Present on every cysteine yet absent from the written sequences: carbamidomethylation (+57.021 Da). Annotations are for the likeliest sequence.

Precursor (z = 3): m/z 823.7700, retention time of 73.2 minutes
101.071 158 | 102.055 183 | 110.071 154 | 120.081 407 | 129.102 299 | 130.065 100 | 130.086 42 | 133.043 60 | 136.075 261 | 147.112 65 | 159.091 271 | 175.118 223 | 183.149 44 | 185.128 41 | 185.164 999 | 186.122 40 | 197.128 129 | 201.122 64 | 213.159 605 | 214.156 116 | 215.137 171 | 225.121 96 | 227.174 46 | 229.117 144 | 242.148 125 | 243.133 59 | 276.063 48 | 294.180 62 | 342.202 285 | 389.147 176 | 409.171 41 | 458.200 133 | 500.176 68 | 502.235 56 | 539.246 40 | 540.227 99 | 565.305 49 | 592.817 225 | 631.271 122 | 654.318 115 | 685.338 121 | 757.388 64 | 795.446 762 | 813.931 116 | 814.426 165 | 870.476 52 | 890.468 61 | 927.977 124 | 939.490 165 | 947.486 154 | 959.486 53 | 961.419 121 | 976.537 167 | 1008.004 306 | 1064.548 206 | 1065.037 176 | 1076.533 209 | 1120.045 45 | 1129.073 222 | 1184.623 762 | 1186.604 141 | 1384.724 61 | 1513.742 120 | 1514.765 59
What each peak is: 102.055 = Imm-E, 133.043 = Imm-C(cam), 175.118 = y1, 185.164 = a2, 213.159 = b2, 342.202 = b3, 389.147 = int. LCD, 592.817 = y10²⁺, 757.388 = y13²⁺, 813.931 = y14²⁺, 814.426 = y14²⁺ M+1, 870.476 = y15²⁺, 927.977 = y16²⁺, 959.486 = y8, 1008.004 = y17²⁺, 1064.548 = y18²⁺, 1129.073 = y19²⁺, 1184.623 = y10, 1384.724 = y12
Call: LVELCDLIESIPKENVEAIER (prob. 0.99)
Modifications: only the fixed ones
Bond coverage: 11 of 20
From protein: Coiled-coil domain-containing protein 38 (CCDC38, Q502W7)
Position in protein: 466-486
Residues whose order the peaks leave open: L1-V2, S10-I11, P12-K13, E14-E20

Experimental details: The sample was taken from Homo sapiens. The sample: material: ejaculated spermatozoa. The enzyme used for digestion was trypsin. How were the ions fragmented? By HCD.